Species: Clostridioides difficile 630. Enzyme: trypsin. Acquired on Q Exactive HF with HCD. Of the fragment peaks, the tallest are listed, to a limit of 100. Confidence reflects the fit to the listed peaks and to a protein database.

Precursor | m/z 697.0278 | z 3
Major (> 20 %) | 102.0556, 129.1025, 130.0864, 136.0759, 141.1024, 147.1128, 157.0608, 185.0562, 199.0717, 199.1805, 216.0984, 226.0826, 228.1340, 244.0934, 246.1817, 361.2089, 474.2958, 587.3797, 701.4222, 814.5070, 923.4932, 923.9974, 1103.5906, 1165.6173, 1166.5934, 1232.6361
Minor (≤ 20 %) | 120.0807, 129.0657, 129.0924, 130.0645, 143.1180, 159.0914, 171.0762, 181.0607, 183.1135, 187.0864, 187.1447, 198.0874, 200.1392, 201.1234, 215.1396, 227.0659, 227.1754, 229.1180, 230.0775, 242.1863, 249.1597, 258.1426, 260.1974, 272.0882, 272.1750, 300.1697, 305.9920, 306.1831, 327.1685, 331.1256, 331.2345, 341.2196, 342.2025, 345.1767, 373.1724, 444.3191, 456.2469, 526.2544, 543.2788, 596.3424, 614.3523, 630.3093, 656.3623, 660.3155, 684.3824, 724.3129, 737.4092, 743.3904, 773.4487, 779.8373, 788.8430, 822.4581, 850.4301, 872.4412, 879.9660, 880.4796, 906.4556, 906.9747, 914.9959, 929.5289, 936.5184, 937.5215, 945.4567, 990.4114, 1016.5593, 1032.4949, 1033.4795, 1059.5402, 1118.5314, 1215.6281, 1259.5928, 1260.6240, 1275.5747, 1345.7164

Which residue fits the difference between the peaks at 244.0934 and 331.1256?
Observed difference: 87.0322. Matching residue: serine (S). Residue mass: 87.0320.

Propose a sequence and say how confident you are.
* NESN[+0.9840]GIKLESSDINLIDVK: confident

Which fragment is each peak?
147.1128: y1, 246.1817: y2, 361.2089: y3, 474.2958: y4, 587.3797: y5, 701.4222: y6, 814.5070: y7, 929.5289: y8, 1016.5593: y9, 1103.5906: y10, 1232.6361: y11, 1345.7164: y12, 737.4092: y13^2, 822.4581: y15^2, 879.9660: y16^2, 923.4932: y17^2, 244.0934: b2, 331.1256: b3, 1275.5747: b12, 129.1025: y1-H2O, 130.0864: y1-NH3, 684.3824: y6-NH3, 342.2025: y6-H2O^2, 1215.6281: y11-NH3, 914.9959: y17-NH3^2, 226.0826: b2-H2O, 227.0659: b2-NH3, 216.0984: a2, 199.1805: int LI-CO, 200.1392: int IN-CO, 201.1234: int DI-CO, 227.1754: int LI, 228.1340: int IN, 229.1180: int DI, 242.1863: int IK, 341.2196: int INL, 373.1724: int SN[+0.9840]GI, 456.2469: int DINL, 102.0556: E immonium, 923.9974: y17^2 isotope